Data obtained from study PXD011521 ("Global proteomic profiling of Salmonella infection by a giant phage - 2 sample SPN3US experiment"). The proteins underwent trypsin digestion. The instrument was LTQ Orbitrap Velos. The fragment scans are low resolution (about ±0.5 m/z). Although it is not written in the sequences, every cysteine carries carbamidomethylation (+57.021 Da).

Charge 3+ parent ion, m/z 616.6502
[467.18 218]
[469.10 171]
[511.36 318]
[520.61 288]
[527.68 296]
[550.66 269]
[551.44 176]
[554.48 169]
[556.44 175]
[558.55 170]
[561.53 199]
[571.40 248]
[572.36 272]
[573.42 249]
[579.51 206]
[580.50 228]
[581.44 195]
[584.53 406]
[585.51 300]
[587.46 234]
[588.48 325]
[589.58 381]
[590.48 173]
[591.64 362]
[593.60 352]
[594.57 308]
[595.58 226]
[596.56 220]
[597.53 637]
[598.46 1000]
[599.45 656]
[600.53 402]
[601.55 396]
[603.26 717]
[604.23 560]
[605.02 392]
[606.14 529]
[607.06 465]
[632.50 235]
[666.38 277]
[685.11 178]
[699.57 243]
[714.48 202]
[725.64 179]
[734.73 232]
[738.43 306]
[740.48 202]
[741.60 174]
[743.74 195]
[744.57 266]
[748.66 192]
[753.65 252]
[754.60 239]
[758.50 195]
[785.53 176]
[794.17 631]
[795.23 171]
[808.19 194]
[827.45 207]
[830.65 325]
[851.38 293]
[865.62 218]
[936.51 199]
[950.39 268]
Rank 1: LDKDQ[+0.9840]LIAGVQDAFADK
Est. probability: 90%
Modified residues: deamidation on Q5; Chemical formula: C81H130N20O29; Calculated mass: 1846.9313 Da; Explained intensity: 13%; Cleavages seen: 7 of 16; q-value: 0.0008; Precursor neutral mass: 1846.929 Da; Order not shown by the fragments: L1-L6, G9-Q11, D12-A13, A15-D16
Peak identities:
[467.18 218] none
[469.10 171] none
[511.36 318] y10++
[520.61 288] none
[527.68 296] none
[550.66 269] none
[551.44 176] none
[554.48 169] none
[556.44 175] none
[558.55 170] none
[561.53 199] none
[571.40 248] none
[572.36 272] none
[573.42 249] none
[579.51 206] none
[580.50 228] none
[581.44 195] none
[584.53 406] none
[585.51 300] none
[587.46 234] none
[588.48 325] none
[589.58 381] none
[590.48 173] none
[591.64 362] none
[593.60 352] none
[594.57 308] none
[595.58 226] none
[596.56 220] none
[597.53 637] none
[598.46 1000] none
[599.45 656] none
[600.53 402] none
[601.55 396] none
[603.26 717] none
[604.23 560] none
[605.02 392] none
[606.14 529] none
[607.06 465] none
[632.50 235] none
[666.38 277] y6
[685.11 178] b13++
[699.57 243] none
[714.48 202] b6
[725.64 179] none
[734.73 232] none
[738.43 306] none
[740.48 202] none
[741.60 174] none
[743.74 195] none
[744.57 266] none
[748.66 192] none
[753.65 252] none
[754.60 239] none
[758.50 195] b14++
[785.53 176] none
[794.17 631] b15++ or y7
[795.23 171] none
[808.19 194] none
[827.45 207] b7
[830.65 325] none
[851.38 293] b16++
[865.62 218] none
[936.51 199] none
[950.39 268] y9